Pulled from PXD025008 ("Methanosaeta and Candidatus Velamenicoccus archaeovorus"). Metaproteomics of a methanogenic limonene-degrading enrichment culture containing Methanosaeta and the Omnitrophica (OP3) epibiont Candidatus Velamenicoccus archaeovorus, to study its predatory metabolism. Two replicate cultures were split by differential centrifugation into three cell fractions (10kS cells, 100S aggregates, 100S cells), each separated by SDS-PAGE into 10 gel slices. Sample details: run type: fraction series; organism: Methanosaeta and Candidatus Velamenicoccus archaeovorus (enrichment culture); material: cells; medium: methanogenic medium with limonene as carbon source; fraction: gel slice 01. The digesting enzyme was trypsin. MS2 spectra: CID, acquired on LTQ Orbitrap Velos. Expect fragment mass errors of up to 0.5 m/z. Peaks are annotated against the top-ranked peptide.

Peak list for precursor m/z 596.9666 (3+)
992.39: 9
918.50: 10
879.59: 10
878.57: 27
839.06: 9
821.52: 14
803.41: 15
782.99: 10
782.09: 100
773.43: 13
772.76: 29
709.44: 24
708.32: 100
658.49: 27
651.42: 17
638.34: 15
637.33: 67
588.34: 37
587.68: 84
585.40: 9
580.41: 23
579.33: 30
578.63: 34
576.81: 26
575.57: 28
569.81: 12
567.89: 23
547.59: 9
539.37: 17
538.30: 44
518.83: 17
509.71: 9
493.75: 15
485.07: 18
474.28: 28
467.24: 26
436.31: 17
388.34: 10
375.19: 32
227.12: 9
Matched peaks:
375.19	y_3 +EAR
474.28	y_4 +V
637.33	y_5 +Y
436.31	y_7++ +SM(ox)
493.75	y_8++ +D
782.09	y_13++
227.12	b_2 +LL
803.41	b_7
918.50	b_8 +D
658.49	b_11++ +SM(ox)Y
708.32	b_12++ +V
567.89	b_10-H2O++
772.76	b_13++ or y_13-H2O++
638.34	y_5 isotope
What it could be:
1) LLGKDYIDSM(ox)YVEAR - 99%
Elemental formula: C79H125N19O26S; Mass error: +0.9 ppm; Intensity explained: 46%; Bonds covered: 6 of 14; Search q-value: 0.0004; Measured neutral mass: 1787.878 Da